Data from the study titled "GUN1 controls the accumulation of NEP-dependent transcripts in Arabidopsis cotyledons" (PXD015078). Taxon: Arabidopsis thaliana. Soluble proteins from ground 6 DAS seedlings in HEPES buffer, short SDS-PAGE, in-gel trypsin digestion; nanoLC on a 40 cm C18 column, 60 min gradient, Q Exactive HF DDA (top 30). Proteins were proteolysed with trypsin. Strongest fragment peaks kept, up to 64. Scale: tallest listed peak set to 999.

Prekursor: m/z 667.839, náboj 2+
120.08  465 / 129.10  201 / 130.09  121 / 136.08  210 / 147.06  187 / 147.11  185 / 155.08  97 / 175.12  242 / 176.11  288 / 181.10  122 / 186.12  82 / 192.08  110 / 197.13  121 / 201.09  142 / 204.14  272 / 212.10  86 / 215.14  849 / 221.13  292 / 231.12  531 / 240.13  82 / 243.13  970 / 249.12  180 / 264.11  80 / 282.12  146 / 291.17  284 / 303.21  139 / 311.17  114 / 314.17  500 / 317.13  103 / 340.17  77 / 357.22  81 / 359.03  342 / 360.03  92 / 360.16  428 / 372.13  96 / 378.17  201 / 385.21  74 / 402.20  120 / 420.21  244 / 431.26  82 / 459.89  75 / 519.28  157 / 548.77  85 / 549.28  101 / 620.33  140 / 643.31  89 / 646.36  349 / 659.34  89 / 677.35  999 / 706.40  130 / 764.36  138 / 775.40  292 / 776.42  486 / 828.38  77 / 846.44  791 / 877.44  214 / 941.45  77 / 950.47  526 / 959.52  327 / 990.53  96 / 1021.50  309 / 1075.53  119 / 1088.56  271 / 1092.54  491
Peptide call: LEAAC[+71.0371]VGTVESGK, probability 0.90
Formula: C55H95N15O21S
Intensity explained: 48%
Backbone bonds with an ion: 11 of 12
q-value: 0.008
Residues whose order the peaks leave open: L1-E2
Peak annotations:
147.11  y1
204.14  y2
291.17  y3
420.21  y4
519.28  y5
620.33  y6
677.35  y7
776.42  y8
950.47  y9
1021.50  y10
1092.54  y11
243.13  b2
314.17  b3
385.21  b4
129.10  y1-H2O
130.09  y1-NH3
186.12  y2-H2O
402.20  y4-H2O
659.34  y7-H2O
215.14  a2
357.22  a4
201.09  int. EA
317.13  int. AAC[+71.0371]